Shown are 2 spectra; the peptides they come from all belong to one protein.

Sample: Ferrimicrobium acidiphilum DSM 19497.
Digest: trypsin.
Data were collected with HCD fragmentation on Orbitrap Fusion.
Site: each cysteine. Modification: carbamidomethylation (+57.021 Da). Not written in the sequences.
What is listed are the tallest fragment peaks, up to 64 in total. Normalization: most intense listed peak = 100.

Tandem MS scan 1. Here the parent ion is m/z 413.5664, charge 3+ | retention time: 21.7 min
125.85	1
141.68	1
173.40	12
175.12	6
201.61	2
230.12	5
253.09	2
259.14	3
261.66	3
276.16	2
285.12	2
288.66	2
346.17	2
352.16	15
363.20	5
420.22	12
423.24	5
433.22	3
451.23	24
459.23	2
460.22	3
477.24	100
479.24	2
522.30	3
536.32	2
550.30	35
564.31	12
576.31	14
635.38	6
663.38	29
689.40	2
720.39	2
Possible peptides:
  VDHVVLVGGSTR (almost certain)
Matched peaks:
477.24,y5
550.30,b5
663.38,b6
451.23,b4
352.16,b3
576.31,y6
420.22,y4
635.38,a6
175.12,y1
230.12,y5-H2O²⁺
423.24,a4
363.20,y3
522.30,a5
259.14,y2-NH3
460.22,y5-NH3
433.22,b4-H2O
459.23,y5-H2O
276.16,y2
346.17,y3-NH3
253.09,int(DH)
288.66,y6²⁺
201.61,y4-H2O²⁺

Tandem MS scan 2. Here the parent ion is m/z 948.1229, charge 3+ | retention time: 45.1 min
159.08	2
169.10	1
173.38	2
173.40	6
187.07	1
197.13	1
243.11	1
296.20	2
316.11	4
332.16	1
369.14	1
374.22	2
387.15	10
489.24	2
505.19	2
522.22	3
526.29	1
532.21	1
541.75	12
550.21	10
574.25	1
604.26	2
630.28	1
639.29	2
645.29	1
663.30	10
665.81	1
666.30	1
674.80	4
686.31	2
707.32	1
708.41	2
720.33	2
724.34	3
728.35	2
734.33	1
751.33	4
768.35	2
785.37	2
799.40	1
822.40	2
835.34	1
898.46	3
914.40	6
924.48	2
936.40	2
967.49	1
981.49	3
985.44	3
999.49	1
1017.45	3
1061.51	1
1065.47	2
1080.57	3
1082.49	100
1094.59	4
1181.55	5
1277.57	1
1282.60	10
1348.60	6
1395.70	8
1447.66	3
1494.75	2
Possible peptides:
  DAEAYLGDTVNQAVITVPAYFDDAQR (almost certain)
Matched peaks:
1082.49,y9
541.75,y9²⁺
1282.60,y11
663.30,b6
387.15,b4
550.21,b5
1395.70,y12
1348.60,b13
914.40,y7
1181.55,y10
316.11,b3
751.33,y6
1017.45,b10-H2O
522.22,a5
985.44,y8
1447.66,b14
1494.75,y13
936.40,b9
489.24,y4
604.26,y5
1065.47,y9-NH3
374.22,y3
159.08,a2
332.16,int(PAY)
1277.57,b12
187.07,b2
369.14,b4-H2O
645.29,b6-H2O
197.13,int(VP)
532.21,b5-H2O
243.11,int(NQ)
169.10,int(PA)

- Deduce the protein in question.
  Chaperone protein DnaK (dnaK, A0A0D8FY77).

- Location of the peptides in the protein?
  DAEAYLGDTVNQAVITVPAYFDDAQR (102-127), VDHVVLVGGSTR (306-317).

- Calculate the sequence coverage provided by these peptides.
  The coverage comes to 38 of 618 residues, or 6%.